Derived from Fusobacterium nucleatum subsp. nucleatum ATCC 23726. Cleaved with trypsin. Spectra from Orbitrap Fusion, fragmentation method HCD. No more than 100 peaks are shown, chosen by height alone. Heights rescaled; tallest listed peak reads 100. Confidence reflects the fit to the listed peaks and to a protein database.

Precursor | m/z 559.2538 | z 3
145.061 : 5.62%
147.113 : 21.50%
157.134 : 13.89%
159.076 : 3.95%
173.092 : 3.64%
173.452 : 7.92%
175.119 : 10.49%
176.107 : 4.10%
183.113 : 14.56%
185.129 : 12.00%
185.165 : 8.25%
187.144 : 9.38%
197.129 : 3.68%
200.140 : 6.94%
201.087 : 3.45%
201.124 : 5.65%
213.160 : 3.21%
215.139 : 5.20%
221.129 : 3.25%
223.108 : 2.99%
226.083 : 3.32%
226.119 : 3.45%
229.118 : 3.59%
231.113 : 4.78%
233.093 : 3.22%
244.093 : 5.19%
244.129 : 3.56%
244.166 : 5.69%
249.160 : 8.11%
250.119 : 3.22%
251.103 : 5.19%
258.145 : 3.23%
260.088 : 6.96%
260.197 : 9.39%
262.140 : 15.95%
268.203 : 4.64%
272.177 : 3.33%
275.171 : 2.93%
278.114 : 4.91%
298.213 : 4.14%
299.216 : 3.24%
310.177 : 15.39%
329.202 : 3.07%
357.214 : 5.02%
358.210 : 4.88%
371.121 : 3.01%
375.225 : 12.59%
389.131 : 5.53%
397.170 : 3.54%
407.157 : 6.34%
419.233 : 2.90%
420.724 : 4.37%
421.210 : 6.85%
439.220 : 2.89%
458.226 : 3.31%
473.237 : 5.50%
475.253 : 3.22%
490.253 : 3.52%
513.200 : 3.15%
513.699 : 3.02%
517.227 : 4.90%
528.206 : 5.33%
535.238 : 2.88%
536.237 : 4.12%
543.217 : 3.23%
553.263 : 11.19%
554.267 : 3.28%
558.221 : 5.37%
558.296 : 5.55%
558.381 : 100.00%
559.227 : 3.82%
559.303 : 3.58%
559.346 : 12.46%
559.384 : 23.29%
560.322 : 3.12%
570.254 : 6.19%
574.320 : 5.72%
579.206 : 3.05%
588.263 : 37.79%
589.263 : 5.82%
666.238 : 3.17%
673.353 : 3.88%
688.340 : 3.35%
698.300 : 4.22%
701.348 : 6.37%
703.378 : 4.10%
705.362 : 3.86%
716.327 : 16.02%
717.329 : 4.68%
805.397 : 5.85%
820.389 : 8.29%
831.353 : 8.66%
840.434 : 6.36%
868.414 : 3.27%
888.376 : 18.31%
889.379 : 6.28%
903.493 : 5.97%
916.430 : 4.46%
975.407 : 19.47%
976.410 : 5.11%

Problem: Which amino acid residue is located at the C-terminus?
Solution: Lysine, written K.

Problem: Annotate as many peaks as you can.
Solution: y(1) 147.113; b(2)-NH3 183.113; b(2) 200.140; int. ISG 258.145; int. SGD 260.088; y(2) 310.177; b(4) 358.210; int. GTDD 389.131; int. YNE 407.157; y(3)-H2O 421.210; y(3) 439.220; b(5) 473.237; y(4)-NH3 536.237; y(4) 553.263; y(4) 13C 554.267; b(6)-H2O 570.254; b(6) 588.263; b(6) 13C 589.263; a(7) 673.353; b(7) 701.348; y(5) 716.327; y(5) 13C 717.329; y(6) 831.353; y(7) 888.376; y(7) 13C 889.379; y(8) 975.407; y(8) 13C 976.410

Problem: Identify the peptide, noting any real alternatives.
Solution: AKGTDDISGDYNEYK
Estimated probability: 99%

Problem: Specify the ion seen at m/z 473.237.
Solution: That peak, m/z 473.237, is b(5): the first 5 residues (AKGTD), charge 1+.

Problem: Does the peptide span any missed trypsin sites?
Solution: Yes: after K2 (1 in all).

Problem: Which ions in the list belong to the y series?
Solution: y1, y2, y3, y4, y5, y6, y7 and y8.

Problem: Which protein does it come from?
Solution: DUF4367 domain-containing protein (HMPREF0397_0255, D5RAM0), residues 103 to 117.